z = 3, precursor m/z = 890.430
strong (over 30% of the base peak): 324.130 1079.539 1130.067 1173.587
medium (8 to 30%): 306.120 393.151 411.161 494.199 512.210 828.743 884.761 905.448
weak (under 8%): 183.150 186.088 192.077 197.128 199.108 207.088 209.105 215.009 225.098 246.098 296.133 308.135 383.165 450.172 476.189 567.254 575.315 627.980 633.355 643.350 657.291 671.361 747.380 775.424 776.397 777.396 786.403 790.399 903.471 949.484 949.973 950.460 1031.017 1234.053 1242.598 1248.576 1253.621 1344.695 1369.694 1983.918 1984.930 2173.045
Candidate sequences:
1) DAHSTPYYYARPQTLPLNYQDR: fairly high, 90%
Modifications: none
Chemical formula: C120H173N33O37
Calculated monoisotopic mass: 2668.2670 Da
Intensity explained: 79%
Bonds covered: 7 of 21
Protein match: Gamma-tubulin complex component 3 (Tubgcp3, P58854)
Taxon: Mus musculus
Precursor neutral mass: 2668.268 Da
Order not shown by the fragments: D1-H3, Y8-R11, P12-L15, P16-R22
Ion assignments:
905.448 y7
1344.695 y11
949.484 y15++
1031.017 y16++
1079.539 y17++
1130.067 y18++
1173.587 y19++
324.130 b3
411.161 b4
512.210 b5
306.120 b3-H2O
393.151 b4-H2O
494.199 b5-H2O
296.133 a3
383.165 a4
884.761 precursor-NH3+++
199.108 internal-TP
207.088 internal-HS-H2O
209.105 internal-AH
225.098 internal-HS

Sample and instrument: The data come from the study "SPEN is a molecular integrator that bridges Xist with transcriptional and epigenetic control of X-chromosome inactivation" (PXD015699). The sample derives from Mus musculus. Sample details: material: nuclear extract; extract: GFP-trap immunoprecipitate. The protein sample was treated with trypsin for digestion. Instrument: Q Exactive HF-X (fragmentation by HCD).